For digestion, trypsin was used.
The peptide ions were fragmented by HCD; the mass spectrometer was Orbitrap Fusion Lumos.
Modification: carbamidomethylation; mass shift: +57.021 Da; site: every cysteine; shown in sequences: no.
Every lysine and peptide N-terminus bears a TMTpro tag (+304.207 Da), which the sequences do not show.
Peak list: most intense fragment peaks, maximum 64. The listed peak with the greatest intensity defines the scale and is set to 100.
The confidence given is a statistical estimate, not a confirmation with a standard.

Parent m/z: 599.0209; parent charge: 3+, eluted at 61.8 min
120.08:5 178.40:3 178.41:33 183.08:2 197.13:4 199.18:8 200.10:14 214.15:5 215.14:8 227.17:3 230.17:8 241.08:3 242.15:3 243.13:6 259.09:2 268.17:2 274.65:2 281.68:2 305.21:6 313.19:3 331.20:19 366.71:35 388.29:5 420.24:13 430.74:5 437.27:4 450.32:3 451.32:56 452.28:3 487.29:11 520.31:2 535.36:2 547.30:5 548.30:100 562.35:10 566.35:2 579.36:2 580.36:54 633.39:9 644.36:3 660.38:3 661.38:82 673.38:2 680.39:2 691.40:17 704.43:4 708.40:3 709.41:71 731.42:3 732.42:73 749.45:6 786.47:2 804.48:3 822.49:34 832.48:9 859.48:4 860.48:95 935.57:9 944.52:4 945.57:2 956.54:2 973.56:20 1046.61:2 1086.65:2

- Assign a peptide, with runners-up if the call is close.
  DQLAQLLEEK
Match probability: 99%

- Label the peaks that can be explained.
  451.32 is y1, 580.36 is y2, 709.41 is y3, 822.49 is y4, 935.57 is y5, 420.24 is b1, 548.30 is b2, 661.38 is b3, 732.42 is b4, 860.48 is b5, 973.56 is b6, 1086.65 is b7, 562.35 is y2-H2O, 281.68 is y2-H2O++, 691.40 is y3-H2O, 804.48 is y4-H2O, 1046.61 is y6-NH3, 644.36 is b3-NH3, 956.54 is b6-NH3, 520.31 is a2, 633.39 is a3, 704.43 is a4, 832.48 is a5, 945.57 is a6, 199.18 is internal LL-CO, 200.10 is internal AQ, 214.15 is internal QL-CO, 215.14 is internal LE-CO, 227.17 is internal LL, 241.08 is internal EE-H2O, 242.15 is internal QL, 243.13 is internal LE, 259.09 is internal EE, 313.19 is internal QLA, 305.21 is intact tag

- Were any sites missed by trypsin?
  Missed sites: 0.

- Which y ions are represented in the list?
  y1, y2, y3, y4 and y5.

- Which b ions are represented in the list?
  b1, b2, b3, b4, b5, b6 and b7.

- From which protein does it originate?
  Centromere-associated protein E (CENPE, Q02224), residues 374 to 383.